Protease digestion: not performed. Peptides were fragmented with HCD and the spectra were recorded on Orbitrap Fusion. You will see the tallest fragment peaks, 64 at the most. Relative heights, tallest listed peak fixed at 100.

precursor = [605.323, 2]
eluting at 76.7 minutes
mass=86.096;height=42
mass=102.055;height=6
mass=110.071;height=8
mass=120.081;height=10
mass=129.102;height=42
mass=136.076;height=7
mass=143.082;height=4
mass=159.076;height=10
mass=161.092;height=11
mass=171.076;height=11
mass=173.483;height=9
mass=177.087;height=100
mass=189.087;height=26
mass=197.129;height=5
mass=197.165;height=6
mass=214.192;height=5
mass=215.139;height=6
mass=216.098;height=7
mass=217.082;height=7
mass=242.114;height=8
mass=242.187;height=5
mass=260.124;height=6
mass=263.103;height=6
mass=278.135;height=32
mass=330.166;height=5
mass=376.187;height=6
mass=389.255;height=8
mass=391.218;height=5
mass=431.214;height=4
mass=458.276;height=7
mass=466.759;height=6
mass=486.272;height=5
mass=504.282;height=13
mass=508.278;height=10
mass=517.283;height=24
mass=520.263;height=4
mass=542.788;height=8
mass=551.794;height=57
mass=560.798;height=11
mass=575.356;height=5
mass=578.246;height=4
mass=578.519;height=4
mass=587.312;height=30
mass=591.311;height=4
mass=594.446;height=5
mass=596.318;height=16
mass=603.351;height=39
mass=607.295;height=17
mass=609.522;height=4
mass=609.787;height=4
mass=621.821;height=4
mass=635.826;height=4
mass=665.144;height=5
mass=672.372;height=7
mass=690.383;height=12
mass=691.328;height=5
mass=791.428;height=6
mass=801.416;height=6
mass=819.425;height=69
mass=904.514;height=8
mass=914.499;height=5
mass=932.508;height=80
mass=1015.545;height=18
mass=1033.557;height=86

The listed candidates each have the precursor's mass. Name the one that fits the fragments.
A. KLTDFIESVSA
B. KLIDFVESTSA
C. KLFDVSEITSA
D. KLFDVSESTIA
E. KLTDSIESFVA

C = KLFDVSEITSA.

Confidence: very high, 99%
Marked peaks:
  177.09 y2
  1033.56 b9
  932.51 b8
  819.43 b7
  551.79 b10-H2O++
  86.10 imm L/I
  603.35 b5
  278.14 y3
  189.09 int. TS
  517.28 b9++
  1015.55 b9-H2O
  607.30 y6
  596.32 precursor-H2O++
  504.28 b4
  690.38 b6
  560.80 b10++
  161.09 int. TS-CO
  171.08 int. TS-H2O
  159.08 y2-H2O
  120.08 imm F
  508.28 b9-H2O++
  389.26 b3
  904.51 a8
  217.08 int. SE
  672.37 b6-H2O
  801.42 b7-H2O
  215.14 int. IT
  263.10 int. FD
  791.43 a7
  466.76 b8++
  260.12 y3-H2O
  376.19 int. LFD
  102.06 imm E
  914.50 b8-H2O
  330.17 int. SEI
  391.22 y4
  486.27 b4-H2O
  197.13 int. IT-H2O
  575.36 a5
  214.19 a2
  242.19 b2
  431.21 int. SEIT
  520.26 y5